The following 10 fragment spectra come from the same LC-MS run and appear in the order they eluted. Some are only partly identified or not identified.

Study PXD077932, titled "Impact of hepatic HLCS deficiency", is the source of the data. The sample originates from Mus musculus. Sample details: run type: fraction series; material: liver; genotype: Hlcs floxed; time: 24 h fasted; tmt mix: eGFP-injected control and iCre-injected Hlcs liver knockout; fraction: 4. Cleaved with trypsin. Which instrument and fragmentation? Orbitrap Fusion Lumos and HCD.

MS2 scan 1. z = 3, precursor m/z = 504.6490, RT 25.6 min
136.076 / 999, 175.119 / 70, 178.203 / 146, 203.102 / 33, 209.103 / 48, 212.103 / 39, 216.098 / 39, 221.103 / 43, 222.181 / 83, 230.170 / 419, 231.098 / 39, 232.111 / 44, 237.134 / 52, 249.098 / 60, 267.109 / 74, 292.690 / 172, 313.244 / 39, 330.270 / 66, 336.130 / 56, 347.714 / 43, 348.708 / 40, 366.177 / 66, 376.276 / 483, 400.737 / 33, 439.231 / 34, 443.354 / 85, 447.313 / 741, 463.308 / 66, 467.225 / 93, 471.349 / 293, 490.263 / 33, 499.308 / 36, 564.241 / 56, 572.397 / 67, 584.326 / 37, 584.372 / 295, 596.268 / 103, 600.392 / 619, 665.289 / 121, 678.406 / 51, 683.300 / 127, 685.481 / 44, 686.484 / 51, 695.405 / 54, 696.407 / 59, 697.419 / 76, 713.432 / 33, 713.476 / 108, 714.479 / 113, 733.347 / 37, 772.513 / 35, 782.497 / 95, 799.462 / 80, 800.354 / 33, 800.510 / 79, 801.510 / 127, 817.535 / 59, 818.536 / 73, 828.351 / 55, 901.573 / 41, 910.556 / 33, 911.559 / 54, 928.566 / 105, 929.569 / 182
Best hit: K(tmt)IEISQHAK(tmt)
Conf.: 80%
Other candidates: (tmt)-KIEISQHAK(tmt), 15%
Too few site-determining ions to place the modification firmly.
Annotation, taking the likeliest candidate: int(HA) = 209.103, int(SQ) = 216.098, intact tag = 230.170, y3^2 = 292.690, a1 = 330.270, y1 = 376.276, a2 = 443.354, y2 = 447.313, b2 = 471.349, a3 = 572.397, y3 = 584.372, b3 = 600.392, a4 = 685.481, y4-NH3 = 695.405, b4 = 713.476, a5 = 772.513, b5-H2O = 782.497, y5 = 799.462, b5 = 800.510, b6-H2O = 910.556, b6 = 928.566

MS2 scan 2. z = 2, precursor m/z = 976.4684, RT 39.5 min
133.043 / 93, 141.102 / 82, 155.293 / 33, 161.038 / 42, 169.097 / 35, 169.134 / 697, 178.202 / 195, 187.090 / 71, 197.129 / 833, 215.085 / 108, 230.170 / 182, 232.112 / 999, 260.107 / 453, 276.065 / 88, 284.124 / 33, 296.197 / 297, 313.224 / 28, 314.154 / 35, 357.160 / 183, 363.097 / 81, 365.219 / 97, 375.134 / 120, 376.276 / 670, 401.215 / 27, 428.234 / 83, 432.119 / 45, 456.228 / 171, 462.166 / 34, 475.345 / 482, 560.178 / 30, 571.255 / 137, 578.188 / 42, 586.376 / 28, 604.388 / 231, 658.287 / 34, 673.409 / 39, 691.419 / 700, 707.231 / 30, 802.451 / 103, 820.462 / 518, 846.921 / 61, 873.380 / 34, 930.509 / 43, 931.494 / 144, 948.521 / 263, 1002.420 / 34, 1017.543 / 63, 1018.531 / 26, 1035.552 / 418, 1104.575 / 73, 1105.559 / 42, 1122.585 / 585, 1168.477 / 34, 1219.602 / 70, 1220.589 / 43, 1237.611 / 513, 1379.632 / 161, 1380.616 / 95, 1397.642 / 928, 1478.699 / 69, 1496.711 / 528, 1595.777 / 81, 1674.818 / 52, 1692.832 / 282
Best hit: C(cam)VPVVC(cam)DSSQESEVK(tmt)
Conf.: 99%
Other candidates: -
Annotation: a1 = 133.043, int(VP-CO) = 169.134, int(VP) = 197.129, intact tag = 230.170, a2 = 232.112, b2 = 260.107, int(C(cam)D) = 276.065, int(VPV) = 296.197, b3 = 357.160, int(C(cam)DS) = 363.097, int(VC(cam)D) = 375.134, y1 = 376.276, a4 = 428.234, b4 = 456.228, int(VC(cam)DS) = 462.166, y2 = 475.345, int(PVVC(cam)D) = 571.255, y3-H2O = 586.376, y3 = 604.388, int(PVVC(cam)DS) = 658.287, y4-H2O = 673.409, y4 = 691.419, y5-H2O = 802.451, y5 = 820.462, y13^2 = 846.921, y6-H2O = 930.509, y6-NH3 = 931.494, y6 = 948.521, y7-H2O = 1017.543, y7-NH3 = 1018.531, y7 = 1035.552, y8-H2O = 1104.575, y8-NH3 = 1105.559, y8 = 1122.585, y9-H2O = 1219.602, y9-NH3 = 1220.589, y9 = 1237.611, y10-H2O = 1379.632, y10-NH3 = 1380.616, y10 = 1397.642, y11-H2O = 1478.699, y11 = 1496.711, y12 = 1595.777, y13-H2O = 1674.818, y13 = 1692.832

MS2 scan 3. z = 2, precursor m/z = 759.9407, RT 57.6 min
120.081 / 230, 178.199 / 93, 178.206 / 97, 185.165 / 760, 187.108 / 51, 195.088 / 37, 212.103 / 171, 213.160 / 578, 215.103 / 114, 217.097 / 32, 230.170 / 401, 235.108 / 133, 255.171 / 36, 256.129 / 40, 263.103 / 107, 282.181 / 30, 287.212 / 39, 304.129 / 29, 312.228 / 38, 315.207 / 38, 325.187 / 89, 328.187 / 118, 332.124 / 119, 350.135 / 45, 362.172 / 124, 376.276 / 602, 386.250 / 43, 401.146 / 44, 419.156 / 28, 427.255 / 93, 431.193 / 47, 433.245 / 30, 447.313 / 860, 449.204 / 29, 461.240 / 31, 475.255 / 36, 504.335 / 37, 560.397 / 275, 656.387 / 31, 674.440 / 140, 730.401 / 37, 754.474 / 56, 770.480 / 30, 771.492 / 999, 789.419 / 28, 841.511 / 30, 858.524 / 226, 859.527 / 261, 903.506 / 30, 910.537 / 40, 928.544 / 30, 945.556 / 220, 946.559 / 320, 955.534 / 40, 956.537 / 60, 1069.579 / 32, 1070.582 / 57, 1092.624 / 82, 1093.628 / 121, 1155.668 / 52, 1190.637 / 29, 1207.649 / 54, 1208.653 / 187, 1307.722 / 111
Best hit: VIVDFSSPNIAK(tmt)
Conf.: 99%
Other candidates: -
Annotation: Imm-F = 120.081, a2 = 185.165, int(VD-CO) = 187.108, int(PN) = 212.103, b2 = 213.160, int(VD) = 215.103, int(FS-H2O) = 217.097, intact tag = 230.170, int(FS) = 235.108, int(DF) = 263.103, b3 = 312.228, int(PNI) = 325.187, int(IVD) = 328.187, int(DFS-H2O) = 332.124, int(DFS) = 350.135, int(VDF) = 362.172, y1 = 376.276, b4 = 427.255, y2 = 447.313, int(VDFS) = 449.204, int(IVDF) = 475.255, y3 = 560.397, y4 = 674.440, y5 = 771.492, y6 = 858.524, y7 = 945.556, y8 = 1092.624, y9 = 1207.649

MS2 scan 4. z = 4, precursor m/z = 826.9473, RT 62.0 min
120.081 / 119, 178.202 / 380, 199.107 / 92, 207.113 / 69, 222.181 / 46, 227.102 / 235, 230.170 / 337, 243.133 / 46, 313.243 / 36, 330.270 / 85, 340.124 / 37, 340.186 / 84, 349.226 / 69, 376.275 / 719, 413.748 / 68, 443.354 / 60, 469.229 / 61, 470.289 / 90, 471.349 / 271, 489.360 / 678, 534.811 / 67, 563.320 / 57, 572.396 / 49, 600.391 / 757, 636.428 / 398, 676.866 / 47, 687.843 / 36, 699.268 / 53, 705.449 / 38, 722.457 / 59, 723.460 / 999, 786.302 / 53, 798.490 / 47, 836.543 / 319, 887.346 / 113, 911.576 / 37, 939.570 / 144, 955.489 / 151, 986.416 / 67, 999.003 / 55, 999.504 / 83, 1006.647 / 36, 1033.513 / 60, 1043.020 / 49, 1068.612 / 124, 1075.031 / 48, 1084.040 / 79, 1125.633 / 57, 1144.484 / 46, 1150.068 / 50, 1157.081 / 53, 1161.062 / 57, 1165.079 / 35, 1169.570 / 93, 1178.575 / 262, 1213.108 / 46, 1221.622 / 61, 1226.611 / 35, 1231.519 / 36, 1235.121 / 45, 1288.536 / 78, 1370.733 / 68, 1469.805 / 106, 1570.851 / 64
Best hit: K(tmt)IEPELEGSSAVTSHDSSTNGLISFIK(tmt)
Conf.: 60%
Other candidates: (tmt)-KIEPELEGSSAVTSHDSSTNGLISFIK(tmt), 35%
Too few site-determining ions to place the modification firmly.
Annotation, taking the likeliest candidate: Imm-F = 120.081, int(EP-CO) = 199.107, int(EP) = 227.102, intact tag = 230.170, int(IE) = 243.133, a1 = 330.270, int(SHD) = 340.124, int(IEP) = 340.186, b4^2 = 349.226, y1 = 376.275, b5^2 = 413.748, a2 = 443.354, int(IEPE) = 469.229, b6^2 = 470.289, b2 = 471.349, y2 = 489.360, b7^2 = 534.811, b8^2 = 563.320, a3 = 572.396, b3 = 600.391, y3 = 636.428, b11-H2O^2 = 676.866, y4-H2O = 705.449, y4 = 723.460, y5 = 836.543, a6 = 911.576, b6 = 939.570, b16^2 = 955.489, b17^2 = 999.003, b17^2+i = 999.504, y7 = 1006.647, b18-H2O^2 = 1033.513, b7 = 1068.612, b19-H2O^2 = 1084.040, b8 = 1125.633, b20^2 = 1150.068, b21-H2O^2 = 1169.570, b21^2 = 1178.575, b22-NH3^2 = 1226.611, b22^2 = 1235.121, b11 = 1370.733, b12 = 1469.805, b13 = 1570.851

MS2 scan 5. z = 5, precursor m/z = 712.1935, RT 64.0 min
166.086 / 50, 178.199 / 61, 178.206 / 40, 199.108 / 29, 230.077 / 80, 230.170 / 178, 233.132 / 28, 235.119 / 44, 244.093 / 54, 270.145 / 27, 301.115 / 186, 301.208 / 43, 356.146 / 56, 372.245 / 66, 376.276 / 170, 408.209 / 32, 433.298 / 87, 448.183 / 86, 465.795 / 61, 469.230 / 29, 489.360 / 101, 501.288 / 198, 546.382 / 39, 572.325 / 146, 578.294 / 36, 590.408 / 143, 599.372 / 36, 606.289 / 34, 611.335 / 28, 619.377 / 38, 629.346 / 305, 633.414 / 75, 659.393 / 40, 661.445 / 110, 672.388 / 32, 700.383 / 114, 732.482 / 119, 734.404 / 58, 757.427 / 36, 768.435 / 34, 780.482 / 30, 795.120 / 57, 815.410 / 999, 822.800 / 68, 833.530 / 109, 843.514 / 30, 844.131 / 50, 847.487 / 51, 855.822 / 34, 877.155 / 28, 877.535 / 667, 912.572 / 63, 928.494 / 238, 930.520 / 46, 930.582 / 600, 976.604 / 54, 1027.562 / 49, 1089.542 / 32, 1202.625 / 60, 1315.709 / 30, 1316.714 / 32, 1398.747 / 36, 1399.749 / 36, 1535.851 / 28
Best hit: (tmt)-AAEAGADLVM(ox)LDNFK(tmt)PEELHPTAATLK(tmt) isolated at M+1
Conf.: 98%
Other candidates: -
Annotation: int(PT) = 199.108, int(DN) = 230.077, intact tag = 230.170, int(HP) = 235.119, int(GAD) = 244.093, int(PTA) = 270.145, b1 = 301.208, int(PEE) = 356.146, b2 = 372.245, y1 = 376.276, y7^2 = 465.795, int(PEEL) = 469.230, y2 = 489.360, b3 = 501.288, b4 = 572.325, y3 = 590.408, int(PEELH) = 606.289, b5-H2O = 611.335, int(NFK(tmt)) = 619.377, b5 = 629.346, y4 = 661.445, a6 = 672.388, b6 = 700.383, y5 = 732.482, int(DNFK(tmt)) = 734.404, y12^2 = 768.435, b7 = 815.410, y6 = 833.530, y7-H2O = 912.572, b8 = 928.494, y7 = 930.582, b9 = 1027.562, y12 = 1535.851

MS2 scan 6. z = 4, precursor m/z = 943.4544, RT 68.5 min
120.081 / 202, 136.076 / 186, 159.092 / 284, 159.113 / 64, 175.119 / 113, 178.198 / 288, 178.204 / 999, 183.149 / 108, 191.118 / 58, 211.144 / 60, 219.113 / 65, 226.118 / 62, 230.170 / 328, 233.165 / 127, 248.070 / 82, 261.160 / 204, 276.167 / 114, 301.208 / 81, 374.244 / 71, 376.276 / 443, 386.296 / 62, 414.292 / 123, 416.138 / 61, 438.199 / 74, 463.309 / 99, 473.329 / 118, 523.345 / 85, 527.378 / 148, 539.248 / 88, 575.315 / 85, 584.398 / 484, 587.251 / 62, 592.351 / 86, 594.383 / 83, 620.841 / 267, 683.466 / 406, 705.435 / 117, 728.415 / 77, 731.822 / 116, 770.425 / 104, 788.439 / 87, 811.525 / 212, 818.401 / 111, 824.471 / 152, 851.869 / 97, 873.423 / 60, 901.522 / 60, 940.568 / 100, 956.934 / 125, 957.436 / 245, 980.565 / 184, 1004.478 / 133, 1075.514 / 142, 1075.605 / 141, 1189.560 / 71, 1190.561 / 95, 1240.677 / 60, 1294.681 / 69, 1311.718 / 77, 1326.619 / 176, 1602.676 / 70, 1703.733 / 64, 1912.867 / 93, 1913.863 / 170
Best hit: (tmt)-AILGVQEENGAWSC(cam)LPLTC(cam)DHNAWNEAELSR isolated at M+1
Conf.: 99%
Other candidates: -
Annotation: Imm-W = 159.092, y1 = 175.119, intact tag = 230.170, b1 = 301.208, a2 = 386.296, b2 = 414.292, b3 = 527.378, y5 = 575.315, b4 = 584.398, int(PLTC(cam)D) = 587.251, b5 = 683.466, b6 = 811.525, y7 = 818.401, y14^2 = 851.869, b7 = 940.568, y16^2 = 956.934, y16^2+i = 957.436, y8 = 1004.478, y9 = 1075.514, y10 = 1189.560, y10+i = 1190.561, b10 = 1240.677, b11-NH3 = 1294.681, b11 = 1311.718, y11 = 1326.619, y16 = 1912.867, y16+i = 1913.863

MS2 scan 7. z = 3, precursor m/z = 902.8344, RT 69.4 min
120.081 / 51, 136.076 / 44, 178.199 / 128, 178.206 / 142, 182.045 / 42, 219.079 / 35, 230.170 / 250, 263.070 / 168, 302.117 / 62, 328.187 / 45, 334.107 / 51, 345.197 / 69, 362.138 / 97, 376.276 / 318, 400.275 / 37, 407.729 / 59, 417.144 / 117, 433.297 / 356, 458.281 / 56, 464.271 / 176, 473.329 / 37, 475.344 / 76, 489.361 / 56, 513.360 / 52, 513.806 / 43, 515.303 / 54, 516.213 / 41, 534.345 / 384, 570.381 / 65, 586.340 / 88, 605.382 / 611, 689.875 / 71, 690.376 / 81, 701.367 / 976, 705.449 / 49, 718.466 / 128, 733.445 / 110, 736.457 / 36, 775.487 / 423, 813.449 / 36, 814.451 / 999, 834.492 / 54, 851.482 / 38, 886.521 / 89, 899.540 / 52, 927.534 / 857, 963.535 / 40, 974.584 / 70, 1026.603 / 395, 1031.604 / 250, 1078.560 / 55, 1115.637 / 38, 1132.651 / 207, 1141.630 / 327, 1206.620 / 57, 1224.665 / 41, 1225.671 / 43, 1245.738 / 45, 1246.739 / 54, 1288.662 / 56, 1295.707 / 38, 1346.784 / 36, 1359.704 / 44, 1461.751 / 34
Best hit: (tmt)-DLGADIIVDM(ox)ATLTGAQGIATGK(tmt) isolated at M+1
Conf.: 99%
Other candidates: -
Annotation: int(M(ox)A) = 219.079, intact tag = 230.170, int(DM(ox)) = 263.070, int(IVD) = 328.187, int(DM(ox)A) = 334.107, b1 = 345.197, int(VDM(ox)) = 362.138, y1 = 376.276, y2 = 433.297, b2 = 458.281, b3 = 515.303, y3 = 534.345, b4 = 586.340, y4 = 605.382, b5 = 701.367, y5 = 718.466, y6 = 775.487, b6 = 814.451, y7-NH3 = 886.521, a7 = 899.540, b7 = 927.534, y8 = 974.584, b8 = 1026.603, y9 = 1031.604, y10 = 1132.651, b9 = 1141.630, b10-CH4SO = 1224.665, b10-CH4SO+i = 1225.671, y11 = 1245.738, y11+i = 1246.739, b10 = 1288.662, b11-CH4SO = 1295.707, y12 = 1346.784, b11 = 1359.704

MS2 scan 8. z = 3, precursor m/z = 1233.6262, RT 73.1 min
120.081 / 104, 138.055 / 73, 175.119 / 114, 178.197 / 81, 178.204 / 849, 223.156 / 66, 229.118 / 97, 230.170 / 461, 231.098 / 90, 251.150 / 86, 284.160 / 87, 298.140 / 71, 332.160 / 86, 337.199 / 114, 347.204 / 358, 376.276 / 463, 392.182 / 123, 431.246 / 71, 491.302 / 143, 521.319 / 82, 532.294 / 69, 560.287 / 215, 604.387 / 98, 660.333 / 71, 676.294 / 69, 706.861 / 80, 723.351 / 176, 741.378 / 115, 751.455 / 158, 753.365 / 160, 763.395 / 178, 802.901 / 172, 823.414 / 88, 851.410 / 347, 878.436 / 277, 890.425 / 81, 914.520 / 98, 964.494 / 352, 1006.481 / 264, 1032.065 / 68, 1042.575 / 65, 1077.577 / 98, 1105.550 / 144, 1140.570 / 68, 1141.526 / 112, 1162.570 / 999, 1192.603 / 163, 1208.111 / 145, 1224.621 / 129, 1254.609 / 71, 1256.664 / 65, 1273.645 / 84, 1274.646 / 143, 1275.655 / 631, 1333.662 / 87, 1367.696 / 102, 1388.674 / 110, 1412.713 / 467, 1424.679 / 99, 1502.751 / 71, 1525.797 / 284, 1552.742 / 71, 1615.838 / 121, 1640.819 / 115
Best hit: LSTETGFALLGGHPSFLTTQDIHLGVNESLTDTAR
Conf.: 90%
Other candidates: -
Annotation: Imm-F = 120.081, y1 = 175.119, b3-H2O = 284.160, int(PSF) = 332.160, y3 = 347.204, y13^2 = 706.861, y7 = 763.395, y9 = 1006.481, y10 = 1105.550, y11 = 1162.570, y22^2 = 1208.111, y12 = 1275.655, y25^2 = 1333.662, y13 = 1412.713, y14 = 1525.797, y15 = 1640.819

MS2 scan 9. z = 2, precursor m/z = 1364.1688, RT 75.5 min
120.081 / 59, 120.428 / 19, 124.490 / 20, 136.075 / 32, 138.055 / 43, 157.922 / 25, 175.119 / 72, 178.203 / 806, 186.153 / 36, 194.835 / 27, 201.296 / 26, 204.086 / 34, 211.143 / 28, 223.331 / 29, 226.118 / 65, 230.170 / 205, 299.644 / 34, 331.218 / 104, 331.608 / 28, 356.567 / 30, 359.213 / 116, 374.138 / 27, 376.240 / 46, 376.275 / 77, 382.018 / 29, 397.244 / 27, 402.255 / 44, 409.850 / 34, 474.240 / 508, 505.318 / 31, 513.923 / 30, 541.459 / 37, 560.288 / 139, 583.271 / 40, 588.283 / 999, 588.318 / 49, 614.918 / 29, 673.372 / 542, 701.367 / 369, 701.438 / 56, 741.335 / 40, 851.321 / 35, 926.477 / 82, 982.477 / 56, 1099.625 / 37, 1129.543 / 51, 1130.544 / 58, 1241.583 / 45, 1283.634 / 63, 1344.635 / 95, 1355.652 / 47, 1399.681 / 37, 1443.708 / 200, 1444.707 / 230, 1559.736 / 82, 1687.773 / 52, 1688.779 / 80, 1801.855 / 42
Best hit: (tmt)-EDNIPQLEDVSQFLQTC(cam)TGFR isolated at M+1
Conf.: 99%
Other candidates: -
Annotation: Imm-F = 120.081, y1 = 175.119, int(IP) = 211.143, int(PQ) = 226.118, intact tag = 230.170, a1 = 331.218, b1 = 359.213, b2 = 474.240, a3 = 560.288, int(PQLED) = 583.271, b3 = 588.283, a4 = 673.372, b4 = 701.367, y6 = 741.335, b6 = 926.477, y8 = 982.477, y9 = 1129.543, y9+i = 1130.544, b9 = 1283.634, y11 = 1344.635, y12 = 1443.708, y12+i = 1444.707, y14 = 1687.773, y14+i = 1688.779

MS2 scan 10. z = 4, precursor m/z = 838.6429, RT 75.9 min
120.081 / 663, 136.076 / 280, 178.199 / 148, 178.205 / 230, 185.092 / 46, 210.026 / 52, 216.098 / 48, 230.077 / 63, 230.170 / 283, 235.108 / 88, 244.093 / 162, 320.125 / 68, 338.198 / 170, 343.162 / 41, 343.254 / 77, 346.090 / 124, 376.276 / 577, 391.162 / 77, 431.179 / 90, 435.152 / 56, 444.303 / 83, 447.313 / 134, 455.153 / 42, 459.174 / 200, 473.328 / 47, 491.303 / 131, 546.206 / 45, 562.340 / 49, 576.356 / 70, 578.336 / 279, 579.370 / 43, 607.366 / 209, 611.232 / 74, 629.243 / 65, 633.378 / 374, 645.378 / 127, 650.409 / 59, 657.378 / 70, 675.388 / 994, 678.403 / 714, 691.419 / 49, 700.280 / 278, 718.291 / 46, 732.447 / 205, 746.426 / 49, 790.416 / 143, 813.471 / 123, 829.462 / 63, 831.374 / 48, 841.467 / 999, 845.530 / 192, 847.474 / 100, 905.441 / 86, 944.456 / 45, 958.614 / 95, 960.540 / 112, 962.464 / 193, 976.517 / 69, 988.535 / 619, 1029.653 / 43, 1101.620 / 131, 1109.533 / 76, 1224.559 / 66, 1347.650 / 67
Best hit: (tmt)-LTYAYFIGGDAGDAFDGYDFGDDPSDK(tmt) isolated at M+1
Conf.: 99%
Other candidates: -
Annotation: Imm-F = 120.081, Imm-Y = 136.076, int(PS) = 185.092, int(GGD) = 230.077, intact tag = 230.170, int(YA) = 235.108, int(GDA) = 244.093, int(FDG) = 320.125, y4^2 = 338.198, int(IGGD) = 343.162, b1 = 343.254, y1 = 376.276, int(GDAF) = 391.162, int(DFGD) = 435.152, b2 = 444.303, y2 = 491.303, y3 = 578.336, a3 = 579.370, b3 = 607.366, a4 = 650.409, y4-H2O = 657.378, y4 = 675.388, b4 = 678.403, y5 = 790.416, a5 = 813.471, b5 = 841.467, y6 = 905.441, y7-H2O = 944.456, a6 = 960.540, y7 = 962.464, b6 = 988.535, b7 = 1101.620, y8 = 1109.533, y9 = 1224.559